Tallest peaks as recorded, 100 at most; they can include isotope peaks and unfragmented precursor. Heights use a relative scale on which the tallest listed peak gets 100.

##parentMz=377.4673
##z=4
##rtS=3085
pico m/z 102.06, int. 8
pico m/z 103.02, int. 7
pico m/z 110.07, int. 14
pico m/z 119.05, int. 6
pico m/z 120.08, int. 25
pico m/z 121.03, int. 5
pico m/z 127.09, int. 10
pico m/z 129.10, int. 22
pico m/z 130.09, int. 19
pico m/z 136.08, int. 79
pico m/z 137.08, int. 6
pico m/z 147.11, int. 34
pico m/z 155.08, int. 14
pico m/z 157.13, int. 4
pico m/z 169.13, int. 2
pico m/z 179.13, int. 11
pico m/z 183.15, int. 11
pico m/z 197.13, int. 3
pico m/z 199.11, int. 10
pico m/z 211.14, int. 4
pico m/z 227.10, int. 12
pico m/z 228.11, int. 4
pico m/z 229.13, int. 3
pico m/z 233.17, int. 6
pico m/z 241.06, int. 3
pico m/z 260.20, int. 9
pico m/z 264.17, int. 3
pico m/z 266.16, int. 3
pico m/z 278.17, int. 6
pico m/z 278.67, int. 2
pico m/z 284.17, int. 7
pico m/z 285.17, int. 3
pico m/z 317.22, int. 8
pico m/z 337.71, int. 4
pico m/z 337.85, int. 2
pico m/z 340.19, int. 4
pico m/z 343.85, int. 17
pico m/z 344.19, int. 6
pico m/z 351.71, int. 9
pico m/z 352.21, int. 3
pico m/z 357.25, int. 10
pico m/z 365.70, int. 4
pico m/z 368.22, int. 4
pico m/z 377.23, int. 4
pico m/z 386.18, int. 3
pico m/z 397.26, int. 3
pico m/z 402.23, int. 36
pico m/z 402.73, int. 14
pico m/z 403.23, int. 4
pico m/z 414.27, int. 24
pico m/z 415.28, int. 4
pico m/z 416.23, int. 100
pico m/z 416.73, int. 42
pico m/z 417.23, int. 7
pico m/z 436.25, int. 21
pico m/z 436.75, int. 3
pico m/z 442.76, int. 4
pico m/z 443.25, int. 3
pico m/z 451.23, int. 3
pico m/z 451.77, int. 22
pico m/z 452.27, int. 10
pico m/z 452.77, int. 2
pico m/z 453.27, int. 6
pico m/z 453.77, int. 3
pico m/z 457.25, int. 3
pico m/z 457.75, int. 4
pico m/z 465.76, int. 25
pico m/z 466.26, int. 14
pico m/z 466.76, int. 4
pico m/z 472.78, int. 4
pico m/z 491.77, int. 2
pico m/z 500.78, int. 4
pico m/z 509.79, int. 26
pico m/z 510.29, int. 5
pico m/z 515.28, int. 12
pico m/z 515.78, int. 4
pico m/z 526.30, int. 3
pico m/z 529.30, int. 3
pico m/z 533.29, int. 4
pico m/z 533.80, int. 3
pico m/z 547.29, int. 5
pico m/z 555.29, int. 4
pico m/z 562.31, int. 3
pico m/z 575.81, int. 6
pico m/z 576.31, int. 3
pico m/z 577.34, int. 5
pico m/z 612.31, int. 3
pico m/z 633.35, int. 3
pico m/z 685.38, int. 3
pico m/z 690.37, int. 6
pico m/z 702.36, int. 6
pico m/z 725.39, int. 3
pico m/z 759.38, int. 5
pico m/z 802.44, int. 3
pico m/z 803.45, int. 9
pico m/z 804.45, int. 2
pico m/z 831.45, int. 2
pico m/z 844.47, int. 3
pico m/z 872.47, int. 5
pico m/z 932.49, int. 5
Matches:
1. LRREFEVYGPIK (0.99)
Explained intensity: 57% | Backbone bonds with an ion: 8 of 11 | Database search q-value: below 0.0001 | Protein's organism: Mus musculus
Fragment matches:
416.23  b6++
136.08  Imm-Y
416.73  b6++ M+1
147.11  y1
120.08  Imm-F
465.76  b7++
414.27  y4
129.10  y1-H2O
130.09  y1-NH3
155.08  GP internal
466.26  b7++ M+1
183.15  PI-CO internal
179.13  y3++
127.09  b2-NH3++
357.25  y3
803.45  a6
351.71  b5++
260.20  y2
102.06  Imm-E
417.23  b6++ M+2
137.08  Imm-Y M+1
278.17  b4++
575.81  b9++
577.34  y5
547.29  b8++
211.14  PI internal
415.28  y4 M+1
466.76  b7++ M+2
352.21  b5++ M+1
457.25  b7-NH3++
576.31  b9++ M+1
685.38  b5-NH3
278.67  b4++ M+1
831.45  b6
804.45  a6 M+1

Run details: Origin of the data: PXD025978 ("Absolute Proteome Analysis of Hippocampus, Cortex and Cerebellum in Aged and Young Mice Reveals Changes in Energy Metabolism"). Sampled organism(s): Mus musculus. The sample: strain: C57BL/10J; extract: SDS lysate, MED FASP LysC and trypsin digest. enzyme=trypsin. The fragmentation method was HCD, and the measurements were made on Q Exactive HF.